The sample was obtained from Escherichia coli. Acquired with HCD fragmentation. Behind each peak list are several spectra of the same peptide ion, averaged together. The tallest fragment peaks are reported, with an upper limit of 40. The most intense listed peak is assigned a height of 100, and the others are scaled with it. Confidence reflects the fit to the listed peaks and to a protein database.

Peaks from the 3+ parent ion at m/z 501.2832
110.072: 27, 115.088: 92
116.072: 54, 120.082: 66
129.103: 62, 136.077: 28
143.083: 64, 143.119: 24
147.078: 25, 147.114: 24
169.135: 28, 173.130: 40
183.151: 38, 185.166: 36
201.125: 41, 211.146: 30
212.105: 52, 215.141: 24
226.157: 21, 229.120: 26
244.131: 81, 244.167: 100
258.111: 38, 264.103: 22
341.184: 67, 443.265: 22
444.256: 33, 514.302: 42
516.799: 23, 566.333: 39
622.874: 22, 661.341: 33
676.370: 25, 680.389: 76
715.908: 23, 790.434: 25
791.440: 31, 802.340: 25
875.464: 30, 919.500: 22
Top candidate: AADIVLQAAIAAGAPK, carrying a sodium ion in place of a proton (+21.982 Da) at an undetermined site, 90%
Taxon: Escherichia coli
Assigned peaks:
147.11  y1
244.17  y2
443.27  y5
514.30  y6
680.39  y14²⁺
715.91  y15²⁺
143.08  b2
875.46  b9
129.10  y1-H2O
226.16  y2-H2O
115.09  a2